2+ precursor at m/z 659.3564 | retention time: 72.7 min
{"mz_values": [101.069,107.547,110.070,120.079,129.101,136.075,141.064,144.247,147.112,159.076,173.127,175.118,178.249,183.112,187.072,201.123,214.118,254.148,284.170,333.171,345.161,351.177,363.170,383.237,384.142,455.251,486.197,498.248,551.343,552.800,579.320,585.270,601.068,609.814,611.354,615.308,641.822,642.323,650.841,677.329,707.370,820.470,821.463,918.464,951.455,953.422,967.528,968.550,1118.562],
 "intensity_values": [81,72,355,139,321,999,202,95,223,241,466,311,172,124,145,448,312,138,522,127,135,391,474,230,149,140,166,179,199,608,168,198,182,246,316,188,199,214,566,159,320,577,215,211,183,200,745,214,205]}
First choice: VNHFIQEFKR [99%]
Mods: none
Monoisotopic mass: 1316.6990 Da
Error: -0.5 ppm
Cleavages seen: 7 of 9
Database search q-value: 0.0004
Precursor neutral mass: 1316.698 Da
Peptide ends: one end was not made by the enzyme
Residues whose order the peaks leave open: E7-K9
Peak assignments:
175.118 → y1
579.320 → y4
707.370 → y5
820.470 → y6
967.528 → y7
552.800 → y8^2+
609.814 → y9^2+
214.118 → b2
351.177 → b3
498.248 → b4
333.171 → b3-18
650.841 → parent-17^2+
101.069 → Q immonium
110.070 → H immonium
120.079 → F immonium

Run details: Conditions of this sample: organism: Saccharomyces cerevisiae. Proteins were cut into peptides with trypsin. Frag. method: HCD.